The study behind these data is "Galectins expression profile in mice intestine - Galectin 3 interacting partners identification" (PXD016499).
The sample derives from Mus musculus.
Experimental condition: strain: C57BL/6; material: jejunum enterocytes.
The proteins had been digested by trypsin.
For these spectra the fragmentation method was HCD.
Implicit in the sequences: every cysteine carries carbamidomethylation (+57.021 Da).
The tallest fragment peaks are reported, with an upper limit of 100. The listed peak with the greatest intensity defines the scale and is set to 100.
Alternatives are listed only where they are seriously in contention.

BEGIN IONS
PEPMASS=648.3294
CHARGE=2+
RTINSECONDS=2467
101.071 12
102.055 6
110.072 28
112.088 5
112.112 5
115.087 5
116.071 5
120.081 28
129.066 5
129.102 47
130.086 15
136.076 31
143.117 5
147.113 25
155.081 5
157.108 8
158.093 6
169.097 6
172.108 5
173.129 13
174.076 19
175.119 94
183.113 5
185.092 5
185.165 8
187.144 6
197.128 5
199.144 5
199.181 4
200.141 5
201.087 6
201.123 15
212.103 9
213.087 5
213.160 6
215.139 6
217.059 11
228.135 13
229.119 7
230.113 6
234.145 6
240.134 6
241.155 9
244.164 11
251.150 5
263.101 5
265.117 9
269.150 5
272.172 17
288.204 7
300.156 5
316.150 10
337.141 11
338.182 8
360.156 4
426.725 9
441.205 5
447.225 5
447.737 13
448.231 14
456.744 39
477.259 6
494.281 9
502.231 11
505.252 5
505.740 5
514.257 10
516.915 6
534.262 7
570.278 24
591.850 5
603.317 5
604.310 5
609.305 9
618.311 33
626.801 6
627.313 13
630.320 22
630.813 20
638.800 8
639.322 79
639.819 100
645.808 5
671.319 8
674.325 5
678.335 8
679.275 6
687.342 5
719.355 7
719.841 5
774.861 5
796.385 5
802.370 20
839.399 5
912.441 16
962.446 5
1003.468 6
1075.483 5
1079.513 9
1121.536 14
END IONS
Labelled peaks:
175.119  y1 +R
494.281  y3 +YR
609.305  y4 +D
456.744  y6++ +FR
514.257  y7++ +D
269.150  b2 +[Delta:H(2)C(2)]-LE
687.342  b5 +DFR
802.370  b6 +D
1121.536  b8 +YR
157.108  y1-H2O
158.093  y1-NH3
477.259  y3-NH3
447.737  y6-H2O++
448.231  y6-NH3++
505.252  y7-H2O++
505.740  y7-NH3++
112.112  a1
241.155  a2
639.322  precursor-H2O++
639.819  precursor-NH3++
263.101  internal-DF
102.055  Imm-E
112.088  Imm-R-NH3
120.081  Imm-F
136.076  Imm-Y
First choice: [Delta:H(2)C(2)]-LEDFRDYRR (85%)
Monoisotopic mass: 1294.6418 Da
Mass error: +1.9 ppm
Intensity explained: 43%
Backbone bonds with an ion: 5 of 8
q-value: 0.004
Observed mass: 1294.644 Da
Residues the ladder does not order: L1-E2, F4-R5, Y7-R8